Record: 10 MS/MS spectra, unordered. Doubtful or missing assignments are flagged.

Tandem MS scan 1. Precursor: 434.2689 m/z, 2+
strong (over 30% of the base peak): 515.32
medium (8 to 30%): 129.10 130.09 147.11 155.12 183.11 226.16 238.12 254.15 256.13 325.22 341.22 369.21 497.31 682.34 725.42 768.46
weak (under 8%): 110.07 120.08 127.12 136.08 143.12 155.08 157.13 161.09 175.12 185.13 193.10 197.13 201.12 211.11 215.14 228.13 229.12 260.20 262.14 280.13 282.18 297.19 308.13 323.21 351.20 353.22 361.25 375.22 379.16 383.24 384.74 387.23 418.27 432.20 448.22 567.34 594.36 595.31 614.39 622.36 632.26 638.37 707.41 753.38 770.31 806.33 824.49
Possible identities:
- VAT[-18.0106]VPGTLK - highly likely
Calculated monoisotopic mass: 866.5226 Da | Order taken from the database: A2-T3
What each peak is:
129.10 → y1-H2O
130.09 → y1-NH3
143.12 → a2
147.11 → y1
155.08 → AT[-18.0106] internal
155.12 → T[-18.0106]V-CO internal
183.11 → T[-18.0106]V internal
197.13 → VP internal
201.12 → y4-NH3^2+
215.14 → TL internal
226.16 → a3
238.12 → PGT-H2O internal
254.15 → b3
256.13 → PGT internal
260.20 → y2
325.22 → a4
351.20 → AT[-18.0106]VP internal
353.22 → b4
361.25 → y3
369.21 → PGTL internal
384.74 → y8^2+
418.27 → y4
497.31 → y5-H2O
515.32 → y5
614.39 → y6
768.46 → y8

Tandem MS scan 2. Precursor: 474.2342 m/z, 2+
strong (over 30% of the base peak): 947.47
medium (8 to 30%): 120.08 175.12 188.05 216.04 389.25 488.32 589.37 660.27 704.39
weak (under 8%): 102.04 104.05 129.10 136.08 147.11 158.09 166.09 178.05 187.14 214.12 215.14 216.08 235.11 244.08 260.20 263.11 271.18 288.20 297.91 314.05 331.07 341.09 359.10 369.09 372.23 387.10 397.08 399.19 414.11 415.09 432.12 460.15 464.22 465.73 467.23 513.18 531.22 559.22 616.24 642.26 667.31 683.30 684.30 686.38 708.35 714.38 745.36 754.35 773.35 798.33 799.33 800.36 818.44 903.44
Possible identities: unknown

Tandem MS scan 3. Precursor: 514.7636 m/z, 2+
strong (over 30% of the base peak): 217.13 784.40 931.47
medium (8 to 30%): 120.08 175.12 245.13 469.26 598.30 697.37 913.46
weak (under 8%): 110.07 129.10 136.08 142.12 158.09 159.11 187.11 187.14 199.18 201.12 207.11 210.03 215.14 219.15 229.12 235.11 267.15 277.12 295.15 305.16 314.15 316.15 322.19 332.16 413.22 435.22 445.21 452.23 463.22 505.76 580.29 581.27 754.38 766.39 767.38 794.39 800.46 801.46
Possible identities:
- PFSVEFFR - almost certain
Calculated monoisotopic mass: 1027.5127 Da | Order taken from the database: none
What each peak is:
120.08 → imm. F
158.09 → y1-NH3
159.11 → SV-CO internal
175.12 → y1
187.11 → SV internal
201.12 → VE-CO internal
207.11 → FS-CO internal
217.13 → a2
229.12 → VE internal
235.11 → FS internal
245.13 → b2
267.15 → FF-CO internal
277.12 → EF internal
295.15 → FF internal
305.16 → y2-NH3
314.15 → b3-H2O
316.15 → SVE internal
322.19 → y2
332.16 → b3
413.22 → b4-H2O
452.23 → y3-NH3
463.22 → FSVE internal
469.26 → y3
505.76 → parent-H2O^2+
580.29 → y4-H2O
581.27 → y4-NH3
598.30 → y4
697.37 → y5
766.39 → y6-H2O
767.38 → y6-NH3
784.40 → y6
913.46 → y7-H2O
931.47 → y7

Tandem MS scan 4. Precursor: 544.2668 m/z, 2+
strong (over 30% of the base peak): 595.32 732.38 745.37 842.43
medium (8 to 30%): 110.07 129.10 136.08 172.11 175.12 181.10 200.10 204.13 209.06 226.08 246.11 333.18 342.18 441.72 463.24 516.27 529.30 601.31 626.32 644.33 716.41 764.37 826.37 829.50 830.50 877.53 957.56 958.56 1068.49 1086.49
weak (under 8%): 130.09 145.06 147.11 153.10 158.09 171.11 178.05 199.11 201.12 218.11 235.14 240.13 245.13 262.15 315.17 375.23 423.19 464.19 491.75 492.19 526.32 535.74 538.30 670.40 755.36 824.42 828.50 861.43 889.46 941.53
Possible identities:
- SGTPTS[+27.9949]PVEGK - highly likely
Calculated monoisotopic mass: 1086.5193 Da | Order taken from the database: S1-G2, P7-V8
What each peak is:
129.10 → y1-H2O
130.09 → y1-NH3
145.06 → b2
147.11 → y1
204.13 → y2
218.11 → a3
246.11 → b3
315.17 → y3-H2O
333.18 → y3
463.24 → y9-H2O^2+
491.75 → y10-H2O^2+
529.30 → y5
626.32 → y6-H2O
644.33 → y6
745.37 → y7
755.36 → b8
842.43 → y8

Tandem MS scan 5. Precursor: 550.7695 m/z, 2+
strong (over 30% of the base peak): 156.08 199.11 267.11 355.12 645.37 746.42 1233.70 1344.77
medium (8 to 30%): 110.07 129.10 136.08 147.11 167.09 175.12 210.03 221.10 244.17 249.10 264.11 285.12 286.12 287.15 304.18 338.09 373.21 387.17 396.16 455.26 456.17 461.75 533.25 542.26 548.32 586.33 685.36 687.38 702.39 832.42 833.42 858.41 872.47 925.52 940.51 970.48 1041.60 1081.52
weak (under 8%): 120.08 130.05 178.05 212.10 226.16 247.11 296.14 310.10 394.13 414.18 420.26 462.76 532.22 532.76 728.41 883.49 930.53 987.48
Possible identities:
- C[+57.0215]H[+57.0215]TPPLYR - more likely than not
What each peak is:
110.07 → imm. H
136.08 → imm. Y
175.12 → y1
355.12 → b2
456.17 → b3
461.75 → y7-H2O^2+
542.26 → parent-NH3^2+
548.32 → y4
645.37 → y5
728.41 → y6-H2O
746.42 → y6
940.51 → y7

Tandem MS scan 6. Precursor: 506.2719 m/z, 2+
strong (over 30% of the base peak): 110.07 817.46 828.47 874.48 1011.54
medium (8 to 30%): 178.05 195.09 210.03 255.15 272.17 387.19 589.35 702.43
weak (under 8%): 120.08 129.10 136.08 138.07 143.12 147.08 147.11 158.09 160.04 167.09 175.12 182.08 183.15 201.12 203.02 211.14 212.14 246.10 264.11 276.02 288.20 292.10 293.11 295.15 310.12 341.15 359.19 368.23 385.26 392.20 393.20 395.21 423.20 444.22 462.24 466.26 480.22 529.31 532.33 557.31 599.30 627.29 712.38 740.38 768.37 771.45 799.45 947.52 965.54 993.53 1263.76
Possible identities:
- HGS[+27.9949]LGFLPR - highly likely
Calculated monoisotopic mass: 1010.5298 Da | Order taken from the database: none
What each peak is:
110.07 → imm. H
120.08 → imm. F
158.09 → y1-NH3
167.09 → a2
175.12 → y1
183.15 → LP-CO internal
195.09 → b2
211.14 → LP internal
255.15 → y2-NH3
272.17 → y2
292.10 → b3-H2O
310.12 → b3
368.23 → y3-NH3
385.26 → y3
395.21 → a4
423.20 → b4
480.22 → b5
532.33 → y4
589.35 → y5
599.30 → a6
627.29 → b6
702.43 → y6
712.38 → a7
740.38 → b7
799.45 → y7-H2O
817.46 → y7
874.48 → y8
1011.54 → parent

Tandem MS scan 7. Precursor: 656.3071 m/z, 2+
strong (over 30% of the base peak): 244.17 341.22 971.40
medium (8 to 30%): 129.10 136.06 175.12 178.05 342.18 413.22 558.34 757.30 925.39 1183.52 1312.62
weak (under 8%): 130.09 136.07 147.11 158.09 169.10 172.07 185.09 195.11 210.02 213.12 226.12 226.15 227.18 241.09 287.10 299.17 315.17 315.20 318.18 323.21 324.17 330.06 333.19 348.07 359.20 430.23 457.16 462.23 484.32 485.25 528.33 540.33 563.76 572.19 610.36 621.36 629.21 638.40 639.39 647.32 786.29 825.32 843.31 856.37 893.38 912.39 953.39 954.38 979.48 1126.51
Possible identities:
- KGPS[+27.9949]EDDVDPPK - more likely than not
What each peak is:
129.10 → y1-H2O
130.09 → y1-NH3
147.11 → y1
169.10 → b2-NH3
195.11 → PP internal
226.15 → y2-H2O
244.17 → y2
323.21 → y3-H2O
341.22 → y3
457.16 → PS[+27.9949]ED internal
563.76 → y10^2+
572.19 → PS[+27.9949]EDD internal
757.30 → b7
856.37 → b8
953.39 → b9-H2O
954.38 → b9-NH3
971.40 → b9
1126.51 → y10
1183.52 → y11

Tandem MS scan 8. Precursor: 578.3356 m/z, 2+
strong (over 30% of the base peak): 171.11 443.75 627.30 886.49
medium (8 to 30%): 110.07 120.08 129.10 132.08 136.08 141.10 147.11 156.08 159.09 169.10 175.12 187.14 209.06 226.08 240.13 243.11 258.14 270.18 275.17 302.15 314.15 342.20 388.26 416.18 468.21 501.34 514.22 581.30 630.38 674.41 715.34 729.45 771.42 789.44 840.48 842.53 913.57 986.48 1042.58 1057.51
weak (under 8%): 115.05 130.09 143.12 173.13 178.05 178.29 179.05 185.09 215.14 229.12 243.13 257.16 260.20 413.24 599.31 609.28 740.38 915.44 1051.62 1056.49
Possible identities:
- IGVPS[+27.9949]ATEIIK - highly likely
- IGVPSAT[+27.9949]EIIK - less likely
Same sequence; the site is what is uncertain.
Calculated monoisotopic mass: 1154.6547 Da | Order taken from the database: A6-I9
What each peak is (first sequence):
129.10 → y1-H2O
130.09 → y1-NH3
143.12 → a2
147.11 → y1
171.11 → b2
260.20 → y2
270.18 → b3
443.75 → y8^2+
514.22 → PS[+27.9949]ATE internal
627.30 → PS[+27.9949]ATEI internal
674.41 → y6
771.42 → y7-H2O
789.44 → y7
886.49 → y8
1042.58 → y10
Probable second peptide in the scan: NQALVELLQK/2 at m/z 578.34, with b2 243.11, y2 275.17, b3 314.15, y3 388.26, y4 501.34, y5 630.38, y6 729.45, y7 842.53, y8 913.57

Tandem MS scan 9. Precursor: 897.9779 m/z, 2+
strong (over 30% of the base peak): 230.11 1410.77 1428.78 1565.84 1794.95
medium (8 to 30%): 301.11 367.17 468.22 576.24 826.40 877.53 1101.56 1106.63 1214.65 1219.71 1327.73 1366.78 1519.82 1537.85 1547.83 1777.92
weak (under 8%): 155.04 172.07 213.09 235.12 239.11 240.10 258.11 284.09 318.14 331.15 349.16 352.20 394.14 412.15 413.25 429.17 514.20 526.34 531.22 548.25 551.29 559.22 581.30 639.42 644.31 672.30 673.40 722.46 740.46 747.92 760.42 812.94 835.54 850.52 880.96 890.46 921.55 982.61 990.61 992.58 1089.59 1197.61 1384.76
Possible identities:
- GNEQFIDAANIIKHPK - highly likely
Calculated monoisotopic mass: 1793.9424 Da | Cleavage: one end was not made by the enzyme | Order taken from the database: G1-N2, D7-K16
What each peak is:
155.04 → b2-NH3
172.07 → b2
284.09 → b3-NH3
301.11 → b3
412.15 → b4-NH3
429.17 → b4
548.25 → a5
559.22 → b5-NH3
576.24 → b5
672.30 → b6-NH3
747.92 → y13^2+
1089.59 → y10-NH3
1106.63 → y10
1219.71 → y11
1366.78 → y12
1794.95 → parent

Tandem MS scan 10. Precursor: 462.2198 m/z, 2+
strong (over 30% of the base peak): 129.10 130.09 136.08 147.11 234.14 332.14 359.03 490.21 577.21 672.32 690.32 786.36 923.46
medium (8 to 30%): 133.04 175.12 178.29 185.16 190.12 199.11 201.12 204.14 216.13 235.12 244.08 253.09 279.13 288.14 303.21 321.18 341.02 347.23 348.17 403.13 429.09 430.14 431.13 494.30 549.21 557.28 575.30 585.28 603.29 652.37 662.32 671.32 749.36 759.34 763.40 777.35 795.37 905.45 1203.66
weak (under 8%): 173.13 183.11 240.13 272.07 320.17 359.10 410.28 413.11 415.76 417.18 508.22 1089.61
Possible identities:
- C[+57.0215]E[-18.0106]SAFLSK - highly likely
Calculated monoisotopic mass: 922.4219 Da | Order taken from the database: L6-S7
What each peak is:
129.10 → y1-H2O
130.09 → y1-NH3
133.04 → a1
147.11 → y1
216.13 → y2-H2O
244.08 → a2
272.07 → b2
347.23 → y3
359.10 → b3
430.14 → b4
494.30 → y4
549.21 → a5
577.21 → b5
652.37 → y6
763.40 → y7

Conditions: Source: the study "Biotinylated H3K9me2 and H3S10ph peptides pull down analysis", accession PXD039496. Source species: Mus musculus. The proteins underwent trypsin digestion. Instrument = Orbitrap Fusion Lumos. Fragment peaks have been charge-reduced to 1+ wherever their charge could be determined.